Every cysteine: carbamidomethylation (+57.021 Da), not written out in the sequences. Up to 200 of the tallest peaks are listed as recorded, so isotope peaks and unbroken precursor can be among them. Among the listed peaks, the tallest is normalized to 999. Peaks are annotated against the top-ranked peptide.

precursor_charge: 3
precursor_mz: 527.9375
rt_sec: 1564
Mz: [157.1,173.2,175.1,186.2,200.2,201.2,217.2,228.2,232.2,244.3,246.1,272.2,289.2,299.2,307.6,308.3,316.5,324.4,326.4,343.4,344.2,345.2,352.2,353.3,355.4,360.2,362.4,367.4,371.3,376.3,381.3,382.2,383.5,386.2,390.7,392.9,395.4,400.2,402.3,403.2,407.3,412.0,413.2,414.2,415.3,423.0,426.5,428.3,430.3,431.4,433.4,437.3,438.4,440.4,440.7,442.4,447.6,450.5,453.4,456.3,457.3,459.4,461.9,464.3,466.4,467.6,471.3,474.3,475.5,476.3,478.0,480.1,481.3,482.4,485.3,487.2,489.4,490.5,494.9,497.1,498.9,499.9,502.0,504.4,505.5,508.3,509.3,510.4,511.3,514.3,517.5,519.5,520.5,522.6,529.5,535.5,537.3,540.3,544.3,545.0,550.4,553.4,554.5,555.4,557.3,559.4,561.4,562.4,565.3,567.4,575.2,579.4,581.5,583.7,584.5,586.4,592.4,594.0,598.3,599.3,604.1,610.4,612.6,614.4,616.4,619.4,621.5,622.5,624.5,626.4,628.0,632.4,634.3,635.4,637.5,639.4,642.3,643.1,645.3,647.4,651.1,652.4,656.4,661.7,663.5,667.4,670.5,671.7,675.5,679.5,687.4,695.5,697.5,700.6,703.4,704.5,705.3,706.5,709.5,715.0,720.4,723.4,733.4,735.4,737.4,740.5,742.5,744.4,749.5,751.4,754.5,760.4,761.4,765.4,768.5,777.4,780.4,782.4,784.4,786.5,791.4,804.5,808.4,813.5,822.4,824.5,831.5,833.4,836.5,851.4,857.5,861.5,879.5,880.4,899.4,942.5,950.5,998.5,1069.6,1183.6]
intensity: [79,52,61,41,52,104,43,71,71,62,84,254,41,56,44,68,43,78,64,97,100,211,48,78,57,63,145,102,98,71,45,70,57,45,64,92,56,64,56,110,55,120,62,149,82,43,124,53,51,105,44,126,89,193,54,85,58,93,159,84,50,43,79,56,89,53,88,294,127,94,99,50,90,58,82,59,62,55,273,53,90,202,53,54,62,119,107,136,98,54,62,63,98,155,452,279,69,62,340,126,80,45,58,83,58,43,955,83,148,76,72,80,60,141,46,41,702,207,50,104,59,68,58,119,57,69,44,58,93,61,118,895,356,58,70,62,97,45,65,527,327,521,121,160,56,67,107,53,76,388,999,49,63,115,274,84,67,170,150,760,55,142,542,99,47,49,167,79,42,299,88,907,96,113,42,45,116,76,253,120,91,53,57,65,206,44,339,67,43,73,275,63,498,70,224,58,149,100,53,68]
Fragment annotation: 175.1 is y1 | 232.2 is y2 | 308.3 is b3 | 345.2 is y3 | 367.4 is b8-H2O(2+) | 412.0 is b9(2+) | 431.4 is b10-H2O(2+) | 437.3 is b4 | 440.4 is b10(2+) | 456.3 is y4-H2O | 474.3 is y4 | 475.5 is y4 13C | 508.3 is b5 | 544.3 is y5-NH3 | 561.4 is y5 | 562.4 is y5 13C | 565.3 is b6 | 614.4 is y6-H2O | 632.4 is y6 | 634.3 is b7-H2O | 635.4 is b7-H2O 13C | 652.4 is b7 | 703.4 is y7 | 706.5 is y15(2+) | 733.4 is b8-H2O | 751.4 is b8 | 760.4 is y8 | 761.4 is y8 13C | 822.4 is b9 | 831.5 is y9 | 879.5 is b10 | 880.4 is b10 13C | 950.5 is b11
Ranked matches:
1. AVHEAGSVAGAASELGR 99%
Theoretical neutral mass: 1580.7907 Da
Share of listed intensity explained: 33%
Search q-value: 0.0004
Observed mass: 1580.791 Da
Residues the ladder does not order: A1-V2

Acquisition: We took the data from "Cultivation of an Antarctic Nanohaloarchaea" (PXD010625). Sample conditions: run type: fraction series; organism: Candidatus Nanohaloarchaeum antarcticus with Halorubrum lacusprofundi (enrichment co-culture); material: cells (whole cell protein extract); extract: SDS-PAGE gel slice, in-gel trypsin digest; fraction: gel slice below 52 kDa. Peptides were generated by digestion with trypsin. Spectra were acquired on Orbitrap Fusion Lumos. Expect fragment mass errors of up to 0.5 m/z.